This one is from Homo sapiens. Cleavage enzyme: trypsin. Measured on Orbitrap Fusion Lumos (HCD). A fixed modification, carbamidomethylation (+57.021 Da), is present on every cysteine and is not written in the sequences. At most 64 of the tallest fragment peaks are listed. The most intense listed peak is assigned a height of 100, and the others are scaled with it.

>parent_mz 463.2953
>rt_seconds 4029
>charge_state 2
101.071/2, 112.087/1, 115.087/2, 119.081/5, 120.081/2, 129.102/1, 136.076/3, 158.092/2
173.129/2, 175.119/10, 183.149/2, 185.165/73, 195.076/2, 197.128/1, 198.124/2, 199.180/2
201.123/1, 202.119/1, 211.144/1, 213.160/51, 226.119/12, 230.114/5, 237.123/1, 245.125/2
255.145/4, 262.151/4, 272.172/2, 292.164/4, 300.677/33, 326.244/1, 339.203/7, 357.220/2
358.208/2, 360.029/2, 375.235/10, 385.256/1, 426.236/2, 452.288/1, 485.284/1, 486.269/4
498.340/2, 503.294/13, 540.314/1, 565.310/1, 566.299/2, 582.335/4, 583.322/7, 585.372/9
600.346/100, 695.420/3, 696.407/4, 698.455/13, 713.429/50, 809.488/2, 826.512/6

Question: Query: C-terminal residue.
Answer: Arginine (R).

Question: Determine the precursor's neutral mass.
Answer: Taking the proton mass 1.00728 off the m/z and then multiplying by 2 gives 924.576 Da.

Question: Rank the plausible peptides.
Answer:
  VILPQLSR	99%

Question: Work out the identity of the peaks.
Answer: 101.071 [immonium Q]; 112.087 [immonium R-NH3]; 158.092 [y1-NH3]; 173.129 [LS-CO internal]; 175.119 [y1]; 183.149 [LP-CO internal]; 185.165 [a2]; 198.124 [PQ-CO internal]; 201.123 [LS internal]; 211.144 [LP internal]; 213.160 [b2]; 226.119 [PQ internal]; 245.125 [y2-NH3]; 262.151 [y2]; 292.164 [y5-NH3(2+)]; 300.677 [y5(2+)]; 326.244 [b3]; 339.203 [LPQ internal]; 357.220 [y6(2+)]; 358.208 [y3-NH3]; 375.235 [y3]; 426.236 [PQLS internal]; 452.288 [ILPQ internal]; 485.284 [y4-H2O]; 486.269 [y4-NH3]; 503.294 [y4]; 582.335 [y5-H2O]; 583.322 [y5-NH3]; 600.346 [y5]; 695.420 [y6-H2O]; 696.407 [y6-NH3]; 713.429 [y6]; 809.488 [y7-NH3]; 826.512 [y7]

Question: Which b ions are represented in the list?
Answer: b2 and b3.

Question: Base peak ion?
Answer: m/z 600.346 is identified as y5, representing the last 5 residues (PQLSR), charge 1+.

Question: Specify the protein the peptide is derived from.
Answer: Leukocyte antigen CD37 (CD37, P11049), residues 196 to 203.